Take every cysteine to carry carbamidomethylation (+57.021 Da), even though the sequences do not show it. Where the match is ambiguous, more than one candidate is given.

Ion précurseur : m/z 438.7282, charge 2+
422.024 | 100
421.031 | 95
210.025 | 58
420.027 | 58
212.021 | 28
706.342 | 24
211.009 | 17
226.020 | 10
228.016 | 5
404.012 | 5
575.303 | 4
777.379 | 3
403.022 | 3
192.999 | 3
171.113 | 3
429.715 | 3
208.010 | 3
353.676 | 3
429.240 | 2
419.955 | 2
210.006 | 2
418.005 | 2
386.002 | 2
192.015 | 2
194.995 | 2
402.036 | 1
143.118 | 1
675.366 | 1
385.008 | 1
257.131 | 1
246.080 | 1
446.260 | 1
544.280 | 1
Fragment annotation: y6 at 706.342; y5 at 575.303; y7 at 777.379; b2 at 171.113; y6++ at 353.676; a2 at 143.118; y4 at 446.260; b5 at 544.280
Plausible peptides: {"VAMEIADK": "probable"}
Modified residues: none
Formula: C37H65N9O13S
Calculated mass: 875.4423 Da
Precursor error: -0.5 ppm
Intensity explained: 9%
Precursor neutral mass: 875.442 Da
Peptide ends: one end was not made by the enzyme
Residues the ladder does not order: A6-K8

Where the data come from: Material from Staphylococcus aureus was analysed. Conditions of this sample: strain: USA300 JE2; material: cells; medium: tryptic soy agar with 100 mM MgCl2; time: 24 h growth; extract: streptavidin enrichment of probe-labelled proteins. Protein digestion was performed with trypsin. MS2 spectra: CID, acquired on LTQ Orbitrap.